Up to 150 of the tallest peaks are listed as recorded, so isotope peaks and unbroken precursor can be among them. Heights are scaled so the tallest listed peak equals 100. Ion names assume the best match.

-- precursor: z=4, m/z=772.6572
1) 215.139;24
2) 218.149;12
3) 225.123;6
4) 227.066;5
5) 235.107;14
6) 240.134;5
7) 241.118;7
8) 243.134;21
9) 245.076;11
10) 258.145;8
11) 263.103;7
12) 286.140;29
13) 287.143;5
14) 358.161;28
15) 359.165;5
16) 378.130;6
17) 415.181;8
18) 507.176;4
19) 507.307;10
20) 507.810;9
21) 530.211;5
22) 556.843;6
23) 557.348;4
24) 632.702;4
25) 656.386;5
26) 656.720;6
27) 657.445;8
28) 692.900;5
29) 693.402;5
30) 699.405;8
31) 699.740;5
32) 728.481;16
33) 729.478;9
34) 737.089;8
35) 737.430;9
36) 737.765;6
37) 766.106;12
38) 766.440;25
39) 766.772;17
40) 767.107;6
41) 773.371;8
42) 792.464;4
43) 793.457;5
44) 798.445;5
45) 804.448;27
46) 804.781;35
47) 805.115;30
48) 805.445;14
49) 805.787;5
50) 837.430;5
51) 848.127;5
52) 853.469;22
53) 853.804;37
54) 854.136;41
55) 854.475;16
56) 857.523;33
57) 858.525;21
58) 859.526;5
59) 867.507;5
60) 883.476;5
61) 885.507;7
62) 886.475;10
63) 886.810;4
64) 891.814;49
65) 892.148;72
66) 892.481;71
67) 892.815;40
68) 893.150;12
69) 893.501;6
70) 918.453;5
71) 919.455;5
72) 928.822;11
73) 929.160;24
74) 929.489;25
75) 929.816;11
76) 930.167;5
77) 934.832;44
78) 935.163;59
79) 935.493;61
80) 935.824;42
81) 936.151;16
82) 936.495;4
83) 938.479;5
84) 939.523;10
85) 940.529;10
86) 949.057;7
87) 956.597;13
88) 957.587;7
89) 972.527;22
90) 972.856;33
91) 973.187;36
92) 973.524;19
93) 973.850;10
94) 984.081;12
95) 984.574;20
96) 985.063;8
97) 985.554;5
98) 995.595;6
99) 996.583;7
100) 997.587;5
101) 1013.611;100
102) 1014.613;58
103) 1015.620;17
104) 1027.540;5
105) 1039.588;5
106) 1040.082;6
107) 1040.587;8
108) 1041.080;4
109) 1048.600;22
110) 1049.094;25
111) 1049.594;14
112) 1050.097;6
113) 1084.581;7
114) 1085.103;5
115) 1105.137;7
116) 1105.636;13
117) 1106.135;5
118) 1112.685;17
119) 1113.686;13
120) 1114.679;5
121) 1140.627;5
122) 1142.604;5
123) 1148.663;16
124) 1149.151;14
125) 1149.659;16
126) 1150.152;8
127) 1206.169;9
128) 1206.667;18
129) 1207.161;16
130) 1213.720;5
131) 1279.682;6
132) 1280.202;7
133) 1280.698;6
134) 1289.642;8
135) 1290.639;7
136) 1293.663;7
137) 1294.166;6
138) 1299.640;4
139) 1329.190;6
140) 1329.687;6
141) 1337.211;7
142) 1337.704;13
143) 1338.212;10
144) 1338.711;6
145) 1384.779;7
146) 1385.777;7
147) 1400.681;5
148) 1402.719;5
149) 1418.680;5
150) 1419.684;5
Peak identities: int(IE-CO) (215.139), y2+ (218.149), int(IE-H2O) (225.123), int(ED-H2O) (227.066), int(DF-CO) (235.107), int(IE) (243.134), int(ED) (245.076), a2+ (258.145), int(DF) (263.103), b2+ (286.140), b2+ 13C (287.143), int(IED) (358.161), int(IED) 13C (359.165), int(DFD) (378.130), b3+ (415.181), int(EDFD) (507.176), y10++ (507.307), y10++ 13C (507.810), b4+ (530.211), y11++ (556.843), y11++ 13C (557.348), y18+++ (632.702), y19+++ (656.386), y19+++ 13C (656.720), y6+ (657.445), y14++ (692.900), y14++ 13C (693.402), y20+++ (699.405), y20+++ 13C (699.740), y7+ (728.481), y7+ 13C (729.478), y21+++ (737.089), y22+++ (766.106), y22+++ 13C (766.440), y22+++ 13C2 (766.772), y22+++ 13C3 (767.107), y23+++ (804.448), y23+++ 13C (804.781), y23+++ 13C2 (805.115), y23+++ 13C3 (805.445), y24+++ (853.469), y24+++ 13C (853.804), y24+++ 13C2 (854.136), y24+++ 13C3 (854.475), y8+ (857.523), y8+ 13C (858.525), y8+ 13C2 (859.526), y25+++ (891.814), y25+++ 13C (892.148), y25+++ 13C2 (892.481), y25+++ 13C3 (892.815), y26+++ (934.832), y26+++ 13C (935.163), y26+++ 13C2 (935.493), y26+++ 13C3 (935.824), y9+ (956.597), y27+++ (972.527), y27+++ 13C (972.856), y27+++ 13C2 (973.187), y27+++ 13C3 (973.524), y19++ (984.081), y19++ 13C (984.574), y10-H2O+ (995.595), y10-NH3+ (996.583), y10-NH3+ 13C (997.587), y10+ (1013.611), y10+ 13C (1014.613), y10+ 13C2 (1015.620), y20-H2O++ (1039.588), y20-H2O++ 13C (1040.082), y20-H2O++ 13C2 (1040.587), y20-H2O++ 13C3 (1041.080), y20++ (1048.600), y20++ 13C (1049.094), y20++ 13C2 (1049.594), y20++ 13C3 (1050.097), y21++ (1105.137), y21++ 13C (1105.636), y21++ 13C2 (1106.135), y11+ (1112.685), y11+ 13C (1113.686), y22++ (1148.663), y23++ (1206.169), y23++ 13C (1206.667), y23++ 13C2 (1207.161), y12+ (1213.720), y24++ (1279.682), y25++ (1337.211), y25++ 13C (1337.704), y25++ 13C2 (1338.212), y25++ 13C3 (1338.711), y14+ (1384.779), y14+ 13C (1385.777)
Top candidate: [Carbamyl]-EIEDFDSLEALRLEGNTVGVEAARVIAK (0.99)
PTMs: carbamylation on the N-terminus
Elemental formula: C133H219N37O47
Error: +3.7 ppm
Matched intensity: 80%
Cleavages seen: 19 of 27
Taxon: Homo sapiens
Neutral mass: 3086.600 Da
Order taken from the database: L11-E14, G15-N16, A23-I26, A27-K28

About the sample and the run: Sample: Homo sapiens. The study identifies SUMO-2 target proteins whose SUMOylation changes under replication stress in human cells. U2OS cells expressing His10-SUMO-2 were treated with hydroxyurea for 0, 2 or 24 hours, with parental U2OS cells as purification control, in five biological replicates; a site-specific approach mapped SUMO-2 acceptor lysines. Recorded for this sample: strain: U2OS; treatment: hydroxyurea; time: 24 h; extract: His10-SUMO-2 conjugate purification (denaturing). Peptides were produced with trypsin as the protease. Which fragmentation method? HCD.